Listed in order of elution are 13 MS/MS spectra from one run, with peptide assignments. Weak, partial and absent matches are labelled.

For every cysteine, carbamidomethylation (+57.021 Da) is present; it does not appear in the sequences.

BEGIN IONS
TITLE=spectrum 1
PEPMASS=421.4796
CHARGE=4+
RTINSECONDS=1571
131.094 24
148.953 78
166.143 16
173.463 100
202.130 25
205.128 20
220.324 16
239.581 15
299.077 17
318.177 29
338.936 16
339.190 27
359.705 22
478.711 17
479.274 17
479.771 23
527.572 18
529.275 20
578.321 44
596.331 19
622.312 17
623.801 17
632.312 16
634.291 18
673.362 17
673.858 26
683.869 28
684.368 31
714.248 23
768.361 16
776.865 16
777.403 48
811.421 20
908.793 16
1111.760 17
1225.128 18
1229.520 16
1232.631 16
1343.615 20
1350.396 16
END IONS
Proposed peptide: QATGPGTPAPAKPGPHAK
ID confidence: 90%
Also possible: none
Peak annotations:
131.094	z1
202.130	z2
339.190	z3
359.705	z7^2
479.274	z10^2
578.321	z12^2
683.869	z15^2
318.177	c3
529.275	c6
596.331	c13^2
673.362	c15^2
777.403	c17^2
673.858	c15^2 M+1
684.368	z15^2 M+1

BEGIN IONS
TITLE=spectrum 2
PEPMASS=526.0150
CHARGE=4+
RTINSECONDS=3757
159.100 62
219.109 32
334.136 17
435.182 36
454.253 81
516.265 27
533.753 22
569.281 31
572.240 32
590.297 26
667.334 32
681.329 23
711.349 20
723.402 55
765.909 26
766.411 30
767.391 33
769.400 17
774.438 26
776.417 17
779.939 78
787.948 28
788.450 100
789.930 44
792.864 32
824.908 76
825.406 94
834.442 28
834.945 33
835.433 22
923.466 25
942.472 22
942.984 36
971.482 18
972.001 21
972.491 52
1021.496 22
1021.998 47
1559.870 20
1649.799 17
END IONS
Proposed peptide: SGGDTHSPPRGLGPSIDTPPR
ID confidence: 99%
Also possible: none
Peak annotations:
159.100	z1
454.253	z4
569.281	z5
769.400	z7
923.466	z9
765.909	z15^2
834.442	z16^2
942.472	z18^2
219.109	c3
334.136	c4
435.182	c5
572.240	c6
533.753	c11^2
590.297	c12^2
667.334	c14^2
767.391	c16^2
824.908	c17^2
972.491	c20^2
766.411	z15^2 M+1
825.406	c17^2 M+1
834.945	z16^2 M+1

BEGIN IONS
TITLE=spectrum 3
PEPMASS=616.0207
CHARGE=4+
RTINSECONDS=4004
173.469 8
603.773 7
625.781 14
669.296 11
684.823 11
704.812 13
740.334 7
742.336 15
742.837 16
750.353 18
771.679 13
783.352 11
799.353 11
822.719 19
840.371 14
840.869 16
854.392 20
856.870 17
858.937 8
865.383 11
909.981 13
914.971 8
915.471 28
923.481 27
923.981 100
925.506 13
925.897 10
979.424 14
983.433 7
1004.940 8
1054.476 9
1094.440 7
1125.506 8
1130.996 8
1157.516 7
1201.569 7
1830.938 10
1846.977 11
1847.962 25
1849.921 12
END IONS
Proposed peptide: ADGPPASHDGGDRSAAEARQDAYF
ID confidence: 90%
Also possible: none
Peak annotations:
783.352	z6
854.392	z7
983.433	z8
1054.476	z9
1125.506	z10
684.823	z12^2
742.336	z13^2
799.353	z15^2
856.870	z16^2
750.353	c8
865.383	c9
979.424	c11
1094.440	c12
625.781	c13^2
669.296	c14^2
704.812	c15^2
740.334	c16^2
840.371	c18^2
771.679	c23^3
742.837	z13^2 M+1
840.869	c18^2 M+1

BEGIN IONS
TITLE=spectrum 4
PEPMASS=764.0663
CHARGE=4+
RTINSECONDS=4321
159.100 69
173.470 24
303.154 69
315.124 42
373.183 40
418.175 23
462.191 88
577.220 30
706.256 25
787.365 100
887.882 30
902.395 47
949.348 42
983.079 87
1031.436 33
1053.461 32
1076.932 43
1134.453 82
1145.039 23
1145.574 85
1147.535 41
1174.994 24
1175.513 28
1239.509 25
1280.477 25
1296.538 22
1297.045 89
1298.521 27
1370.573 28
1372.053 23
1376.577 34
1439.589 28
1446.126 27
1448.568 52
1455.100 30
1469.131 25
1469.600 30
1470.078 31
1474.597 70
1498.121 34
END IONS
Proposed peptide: CHFDEDQFPSETCKPQEDQPVCSGR
ID confidence: 99%
Also possible: none
Peak annotations:
1175.513	y10
159.100	z1
303.154	z3
787.365	z7
902.395	z8
1031.436	z9
887.882	z15^2
1053.461	z18^2
1174.994	z20^2
1239.509	z21^2
1297.045	z22^2
1370.573	z23^2
315.124	c2
462.191	c3
577.220	c4
706.256	c5
949.348	c7
1076.932	c17^2
1134.453	c18^2
1296.538	c21^2
1376.577	c22^2
1448.568	c24^2

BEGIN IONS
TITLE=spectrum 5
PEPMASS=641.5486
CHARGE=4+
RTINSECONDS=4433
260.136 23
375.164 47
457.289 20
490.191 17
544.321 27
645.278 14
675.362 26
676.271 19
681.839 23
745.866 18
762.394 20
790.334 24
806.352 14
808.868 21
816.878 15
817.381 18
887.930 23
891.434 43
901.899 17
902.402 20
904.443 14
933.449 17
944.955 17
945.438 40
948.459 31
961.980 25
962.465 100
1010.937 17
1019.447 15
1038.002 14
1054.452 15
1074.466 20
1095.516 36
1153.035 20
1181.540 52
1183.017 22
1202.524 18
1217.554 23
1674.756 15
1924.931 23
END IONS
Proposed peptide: VSRPSMSEGVVESQHFNSVDDEK
ID confidence: 99%
Also possible: none
Peak annotations:
806.352	y7
260.136	z2
375.164	z3
490.191	z4
790.334	z7
1074.466	z9
1202.524	z10
645.278	z11^2
808.868	z14^2
901.899	z16^2
1010.937	z18^2
1054.452	z19^2
457.289	c4
544.321	c5
675.362	c6
762.394	c7
891.434	c8
948.459	c9
681.839	c13^2
745.866	c14^2
887.930	c16^2
944.955	c17^2
1038.002	c19^2
1095.516	c20^2
1153.035	c21^2
1217.554	c22^2
1674.756	z15+H
902.402	z16^2 M+1

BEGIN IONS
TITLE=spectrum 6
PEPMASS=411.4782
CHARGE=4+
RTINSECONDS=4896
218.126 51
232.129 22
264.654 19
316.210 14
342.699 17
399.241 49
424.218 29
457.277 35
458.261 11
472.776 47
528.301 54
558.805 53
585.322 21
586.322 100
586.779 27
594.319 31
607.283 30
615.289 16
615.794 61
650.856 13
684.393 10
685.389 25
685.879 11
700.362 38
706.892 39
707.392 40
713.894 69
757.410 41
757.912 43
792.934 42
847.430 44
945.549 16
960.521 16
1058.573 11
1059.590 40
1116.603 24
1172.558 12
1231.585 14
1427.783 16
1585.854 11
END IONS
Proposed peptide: DVKPENFLVGRPGSK
ID confidence: 99%
Also possible: none
Peak annotations:
218.126	z2
528.301	z5
264.654	z5^2
585.322	z6
684.393	z7
342.699	z7^2
399.241	z8^2
472.776	z9^2
594.319	z11^2
706.892	z13^2
232.129	c2
457.277	c4
586.322	c5
700.362	c6
847.430	c7
424.218	c7^2
960.521	c8
1059.590	c9
1116.603	c10
558.805	c10^2
685.389	c12^2
713.894	c13^2
757.410	c14^2
945.549	z9+H
1058.573	c9-H
707.392	z13^2 M+1
757.912	c14^2 M+1

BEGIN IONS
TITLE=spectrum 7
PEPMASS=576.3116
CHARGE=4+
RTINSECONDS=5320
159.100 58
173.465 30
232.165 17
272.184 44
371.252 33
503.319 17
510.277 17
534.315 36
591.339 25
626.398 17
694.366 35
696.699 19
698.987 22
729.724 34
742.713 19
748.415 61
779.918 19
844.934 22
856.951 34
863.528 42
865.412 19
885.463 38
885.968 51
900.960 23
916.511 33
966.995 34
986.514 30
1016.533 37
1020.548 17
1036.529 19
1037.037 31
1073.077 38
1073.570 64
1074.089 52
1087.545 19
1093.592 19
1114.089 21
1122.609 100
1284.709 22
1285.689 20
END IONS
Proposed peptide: TITVALADGGRPDNTGRGYVLR
ID confidence: 90%
Also possible: none
Peak annotations:
159.100	z1
272.184	z2
371.252	z3
534.315	z4
591.339	z5
510.277	z9^2
694.366	z12^2
900.960	z17^2
1036.529	z20^2
232.165	c2
503.319	c5
916.511	c10
1284.709	c13
856.951	c17^2
885.463	c18^2
966.995	c19^2
1016.533	c20^2
1073.077	c21^2
885.968	c18^2 M+1
1037.037	z20^2 M+1
1073.570	c21^2 M+1

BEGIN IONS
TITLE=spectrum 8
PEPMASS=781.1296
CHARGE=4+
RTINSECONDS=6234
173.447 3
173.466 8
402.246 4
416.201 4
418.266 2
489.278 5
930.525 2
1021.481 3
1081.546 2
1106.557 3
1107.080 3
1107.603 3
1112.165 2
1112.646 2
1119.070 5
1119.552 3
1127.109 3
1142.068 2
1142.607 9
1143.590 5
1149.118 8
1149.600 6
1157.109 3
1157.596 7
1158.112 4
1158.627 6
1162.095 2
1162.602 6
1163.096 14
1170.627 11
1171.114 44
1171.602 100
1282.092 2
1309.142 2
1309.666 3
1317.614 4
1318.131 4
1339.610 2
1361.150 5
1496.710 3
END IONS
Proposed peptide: HFNCAEVSNISAHAPDPASSVPSAVASGLTK
ID confidence: 60%
Also possible: none
Peak annotations:
418.266	y4
930.525	y10
402.246	z4
489.278	z5
416.201	c3
1282.092	c25^2
1317.614	c26^2
1361.150	c27^2
1496.710	c30^2

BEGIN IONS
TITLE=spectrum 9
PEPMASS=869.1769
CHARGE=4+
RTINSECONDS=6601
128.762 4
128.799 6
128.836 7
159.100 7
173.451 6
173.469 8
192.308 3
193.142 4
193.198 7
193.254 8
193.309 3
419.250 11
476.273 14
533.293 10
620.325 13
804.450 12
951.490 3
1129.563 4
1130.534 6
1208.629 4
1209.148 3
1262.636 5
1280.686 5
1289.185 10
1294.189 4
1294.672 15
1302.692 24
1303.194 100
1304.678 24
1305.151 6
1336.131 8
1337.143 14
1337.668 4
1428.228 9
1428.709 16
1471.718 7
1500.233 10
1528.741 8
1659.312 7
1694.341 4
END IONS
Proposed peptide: AWGNNQDGVVASQPARVVDEREQM[+15.9949]AISGGFIR
ID confidence: 90%
Also possible: none
Peak annotations:
159.100	z1
419.250	z3
476.273	z4
533.293	z5
620.325	z6
804.450	z8
951.490	z9
1129.563	z31^3
1262.636	c23^2
1336.131	c24^2
1471.718	c27^2
1500.233	c28^2
1528.741	c29^2

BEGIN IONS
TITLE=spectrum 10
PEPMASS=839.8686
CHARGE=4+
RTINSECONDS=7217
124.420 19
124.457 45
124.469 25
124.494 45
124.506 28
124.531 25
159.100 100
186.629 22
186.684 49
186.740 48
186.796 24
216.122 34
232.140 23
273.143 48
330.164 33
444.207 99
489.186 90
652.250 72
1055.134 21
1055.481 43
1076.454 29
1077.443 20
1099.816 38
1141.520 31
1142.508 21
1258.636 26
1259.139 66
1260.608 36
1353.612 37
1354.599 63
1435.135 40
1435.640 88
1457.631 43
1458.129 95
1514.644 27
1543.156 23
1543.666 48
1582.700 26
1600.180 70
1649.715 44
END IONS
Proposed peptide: SCSHYEPPTFFLQEPEDEDFEGVRNGGGR
ID confidence: 90%
Also possible: none
Peak annotations:
232.140	y2
159.100	z1
216.122	z2
273.143	z3
330.164	z4
444.207	z5
1141.520	z20^2
1353.612	z24^2
1435.135	z25^2
489.186	c4
652.250	c5
1076.454	c9
1457.631	c24^2
1514.644	c25^2
1543.156	c26^2
1600.180	c28^2
1435.640	z25^2 M+1
1458.129	c24^2 M+1
1543.666	c26^2 M+1

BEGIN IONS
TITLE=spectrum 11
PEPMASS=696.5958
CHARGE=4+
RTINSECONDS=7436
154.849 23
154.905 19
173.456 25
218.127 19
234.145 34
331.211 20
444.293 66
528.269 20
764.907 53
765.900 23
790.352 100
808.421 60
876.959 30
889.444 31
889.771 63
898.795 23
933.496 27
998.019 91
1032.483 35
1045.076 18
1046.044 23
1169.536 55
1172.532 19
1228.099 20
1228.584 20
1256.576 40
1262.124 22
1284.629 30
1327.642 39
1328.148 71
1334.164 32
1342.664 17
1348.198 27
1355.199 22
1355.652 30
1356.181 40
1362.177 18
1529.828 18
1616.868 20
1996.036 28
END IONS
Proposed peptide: TEVCPWEIHSQSLLEDENRLISK
ID confidence: 90%
Also possible: none
Peak annotations:
234.145	y2
218.127	z2
331.211	z3
444.293	z4
764.907	z13^2
808.421	z14^2
876.959	z15^2
933.496	z16^2
998.019	z17^2
889.444	z22^3
790.352	c6
1032.483	c8
1169.536	c9
1256.576	c10
1327.642	c22^2
1529.828	z13+H
1996.036	z17+H
889.771	z22^3 M+1
1328.148	c22^2 M+1

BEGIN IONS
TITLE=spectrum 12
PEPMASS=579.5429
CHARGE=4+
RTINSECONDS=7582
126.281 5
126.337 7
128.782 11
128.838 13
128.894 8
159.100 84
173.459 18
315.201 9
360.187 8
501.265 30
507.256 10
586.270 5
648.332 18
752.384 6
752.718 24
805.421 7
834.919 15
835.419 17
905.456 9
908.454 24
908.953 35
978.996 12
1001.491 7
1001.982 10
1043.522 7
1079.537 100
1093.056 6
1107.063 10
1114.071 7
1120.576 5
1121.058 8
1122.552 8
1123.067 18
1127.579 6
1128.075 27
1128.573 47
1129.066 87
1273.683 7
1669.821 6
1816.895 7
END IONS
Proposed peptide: DVQFAVQQVLQEEHFDARR
ID confidence: 99%
Also possible: none
Peak annotations:
159.100	z1
315.201	z2
501.265	z4
648.332	z5
586.270	z9^2
905.456	z15^2
978.996	z16^2
360.187	c3
507.256	c4
805.421	c7
1273.683	c11
834.919	c14^2
908.454	c15^2
1001.491	c17^2
1079.537	c18^2
835.419	c14^2 M+1
908.953	c15^2 M+1

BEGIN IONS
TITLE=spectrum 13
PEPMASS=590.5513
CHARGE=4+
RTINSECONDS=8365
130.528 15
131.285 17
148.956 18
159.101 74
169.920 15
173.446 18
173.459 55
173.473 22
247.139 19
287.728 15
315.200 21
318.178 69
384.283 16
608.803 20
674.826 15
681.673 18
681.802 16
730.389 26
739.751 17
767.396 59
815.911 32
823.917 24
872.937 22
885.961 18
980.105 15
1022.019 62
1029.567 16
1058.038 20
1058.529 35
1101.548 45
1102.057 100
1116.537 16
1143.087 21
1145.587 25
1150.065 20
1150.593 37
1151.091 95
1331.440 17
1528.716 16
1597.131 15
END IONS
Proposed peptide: QTAMPAISVLDLMQDEERRR
ID confidence: 90%
Also possible: none
Peak annotations:
159.101	z1
315.200	z2
608.803	z9^2
815.911	z13^2
1022.019	z17^2
681.673	z17^3
247.139	c2
318.178	c3
730.389	c7
1029.567	c10
1101.548	c19^2
1102.057	c19^2 M+1

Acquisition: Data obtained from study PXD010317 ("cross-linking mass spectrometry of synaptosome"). The sample was prepared from Mus musculus. Experimental condition: run type: fraction series; strain: C57BL/6; material: hippocampus; extract: synaptosome fraction; treatment: DSSO cross-linking; fraction: SCX fraction 17. Enzymatic digestion was performed using trypsin. Instrument: LTQ Orbitrap Elite (fragmentation by ETD).